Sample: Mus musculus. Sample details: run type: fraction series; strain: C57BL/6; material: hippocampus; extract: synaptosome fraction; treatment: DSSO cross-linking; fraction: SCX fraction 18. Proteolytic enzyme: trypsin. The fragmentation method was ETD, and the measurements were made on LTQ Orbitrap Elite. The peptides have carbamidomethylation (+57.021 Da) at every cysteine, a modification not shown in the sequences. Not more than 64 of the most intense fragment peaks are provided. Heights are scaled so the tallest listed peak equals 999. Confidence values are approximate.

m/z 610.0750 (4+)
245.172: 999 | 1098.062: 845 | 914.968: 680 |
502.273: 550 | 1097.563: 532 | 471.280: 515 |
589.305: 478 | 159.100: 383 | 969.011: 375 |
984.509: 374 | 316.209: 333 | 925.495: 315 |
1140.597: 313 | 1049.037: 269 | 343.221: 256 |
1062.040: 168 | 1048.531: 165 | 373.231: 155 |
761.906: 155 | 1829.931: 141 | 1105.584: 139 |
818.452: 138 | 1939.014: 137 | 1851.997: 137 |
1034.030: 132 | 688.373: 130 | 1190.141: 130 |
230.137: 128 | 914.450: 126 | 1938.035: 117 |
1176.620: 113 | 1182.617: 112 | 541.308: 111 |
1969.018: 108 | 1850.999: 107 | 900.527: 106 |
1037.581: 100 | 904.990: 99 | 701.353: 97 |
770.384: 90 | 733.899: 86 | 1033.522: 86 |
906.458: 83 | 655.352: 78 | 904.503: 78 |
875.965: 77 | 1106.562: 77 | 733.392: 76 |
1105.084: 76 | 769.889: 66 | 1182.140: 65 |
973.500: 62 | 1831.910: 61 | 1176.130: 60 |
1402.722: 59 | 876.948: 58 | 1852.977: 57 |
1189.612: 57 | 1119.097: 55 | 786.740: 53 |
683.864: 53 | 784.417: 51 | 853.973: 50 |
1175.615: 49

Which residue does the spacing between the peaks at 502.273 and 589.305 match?
The residue mass of serine (S) is 87.032, which matches the gap of 87.032.

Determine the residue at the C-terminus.
Arginine (R)

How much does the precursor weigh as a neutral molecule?
2436.271 Da, from (m/z − 1.00728) × 4.

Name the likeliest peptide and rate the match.
ARAGESVLVHGASGGVGLATCQIAR
Assignment confidence: very high

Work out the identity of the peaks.
z1 159.10 | z2 230.14 | c2 245.17 | c3 316.21 | z3 343.22 | c4 373.23 | z4 471.28 | c5 502.27 | c6 589.31 | c14^2+ 655.35 | c15^2+ 683.86 | c7 688.37 | z15^2+ 701.35 | c16^2+ 733.39 | c16^2+ isotope 733.90 | c17^2+ 761.91 | z16^2+ 769.89 | z16^2+ isotope 770.38 | c18^2+ 818.45 | c19^2+ 853.97 | z18^2+ 875.97 | c9 900.53 | z19^2+ 925.50 | z20^2+ 969.01 | z9 973.50 | c21^2+ 984.51 | z21^2+ 1033.52 | z21^2+ isotope 1034.03 | c10 1037.58 | c22^2+ 1048.53 | c22^2+ isotope 1049.04 | z22^2+ 1062.04 | z23^2+ 1097.56 | z23^2+ isotope 1098.06 | c23^2+ 1105.08 | c23^2+ isotope 1105.58 | c24^2+ 1140.60 | z24^2+ 1175.62 | z19+1 1851.00 | z19+1 isotope 1852.00